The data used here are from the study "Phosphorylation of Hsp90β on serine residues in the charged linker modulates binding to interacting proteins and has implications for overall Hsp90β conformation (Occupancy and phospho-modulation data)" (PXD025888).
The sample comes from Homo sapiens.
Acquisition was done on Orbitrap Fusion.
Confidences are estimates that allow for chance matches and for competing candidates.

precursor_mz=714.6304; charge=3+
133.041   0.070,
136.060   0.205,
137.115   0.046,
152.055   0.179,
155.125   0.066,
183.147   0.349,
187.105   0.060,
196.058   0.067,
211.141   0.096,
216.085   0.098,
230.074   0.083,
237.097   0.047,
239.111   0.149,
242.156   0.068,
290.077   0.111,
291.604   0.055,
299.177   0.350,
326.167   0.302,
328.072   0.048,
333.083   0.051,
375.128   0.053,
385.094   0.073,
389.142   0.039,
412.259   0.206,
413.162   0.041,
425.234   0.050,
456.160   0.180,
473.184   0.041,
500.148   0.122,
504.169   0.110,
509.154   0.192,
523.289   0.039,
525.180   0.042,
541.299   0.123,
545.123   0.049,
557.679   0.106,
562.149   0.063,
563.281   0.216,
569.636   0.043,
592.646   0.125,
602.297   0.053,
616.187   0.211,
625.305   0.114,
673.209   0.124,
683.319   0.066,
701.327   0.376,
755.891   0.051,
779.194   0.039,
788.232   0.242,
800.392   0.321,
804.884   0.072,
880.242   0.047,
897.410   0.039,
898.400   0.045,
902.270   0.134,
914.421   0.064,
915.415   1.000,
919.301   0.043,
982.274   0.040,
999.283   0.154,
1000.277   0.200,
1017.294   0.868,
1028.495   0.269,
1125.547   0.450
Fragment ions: 133.041 = imm(C(cam)), 137.115 = y1-H2O, 155.125 = y1, 183.147 = PI-CO internal, 211.141 = PI internal, 230.074 = DN internal, 239.111 = b2, 242.156 = y2, 290.077 = C[Carbamidomethyl]E internal, 299.177 = y3, 326.167 = DPI internal, 333.083 = C[Carbamidomethyl]GD internal, 375.128 = DVC[Carbamidomethyl] internal, 389.142 = VC[Carbamidomethyl]E internal, 412.259 = y4, 425.234 = PIDV internal, 456.160 = b4, 500.148 = b9-H2O 2+, 504.169 = DVC[Carbamidomethyl]E internal, 509.154 = b9 2+, 523.289 = y5-H2O, 541.299 = y5, 557.679 = b10 2+, 563.281 = y10 2+, 616.187 = b5, 673.209 = b6, 683.319 = y6-H2O, 701.327 = y6, 788.232 = b7, 800.392 = y7, 897.410 = y8-H2O, 898.400 = y8-NH3, 902.270 = b8, 915.415 = y8, 999.283 = b9-H2O, 1000.277 = b9-NH3, 1017.294 = b9, 1028.495 = y9, 1125.547 = y10
Candidate: HTGC[Carbamidomethyl]C[Carbamidomethyl]GDNDPIDVC[Carbamidomethyl]EIGSK[Label:13C(6)15N(2)] [0.99]
Modifications: carbamidomethylation on C4, carbamidomethylation on C5, carbamidomethylation on C14 and a heavy SILAC label on K19
Elemental formula: C77[13C]6H132N24[15N]2O34S3
Source protein: Inorganic pyrophosphatase (PPA1, Q15181)
Location: 110-128
Measured neutral mass: 2140.869 Da
Order not fixed by the main ion series: H1-T2, G3-C4